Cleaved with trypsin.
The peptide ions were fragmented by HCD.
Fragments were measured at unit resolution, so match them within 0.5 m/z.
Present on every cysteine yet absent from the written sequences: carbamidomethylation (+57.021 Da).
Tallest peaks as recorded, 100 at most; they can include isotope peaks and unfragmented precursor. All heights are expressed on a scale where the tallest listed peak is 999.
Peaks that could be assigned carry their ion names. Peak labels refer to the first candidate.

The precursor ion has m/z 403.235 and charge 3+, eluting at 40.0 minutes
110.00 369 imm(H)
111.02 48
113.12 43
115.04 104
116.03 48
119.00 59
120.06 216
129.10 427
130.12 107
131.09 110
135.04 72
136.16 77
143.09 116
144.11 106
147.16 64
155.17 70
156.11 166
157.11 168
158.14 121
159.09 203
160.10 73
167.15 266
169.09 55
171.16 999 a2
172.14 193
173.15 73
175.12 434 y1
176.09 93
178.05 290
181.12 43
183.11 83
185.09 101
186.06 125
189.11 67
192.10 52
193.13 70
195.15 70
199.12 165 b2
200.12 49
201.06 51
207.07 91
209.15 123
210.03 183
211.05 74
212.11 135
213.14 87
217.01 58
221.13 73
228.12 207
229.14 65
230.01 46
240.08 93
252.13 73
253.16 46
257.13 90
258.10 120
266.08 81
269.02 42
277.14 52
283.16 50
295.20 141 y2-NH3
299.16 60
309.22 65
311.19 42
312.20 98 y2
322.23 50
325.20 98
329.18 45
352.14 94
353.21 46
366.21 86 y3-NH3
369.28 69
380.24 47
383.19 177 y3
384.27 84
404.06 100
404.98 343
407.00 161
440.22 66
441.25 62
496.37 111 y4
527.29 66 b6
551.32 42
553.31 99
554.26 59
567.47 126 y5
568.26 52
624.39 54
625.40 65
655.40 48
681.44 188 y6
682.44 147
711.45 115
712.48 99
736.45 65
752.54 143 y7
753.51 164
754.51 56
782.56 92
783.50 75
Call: VVTGVANALAHR 0.90
Share of listed intensity explained: 27%
Bond coverage: 8 of 11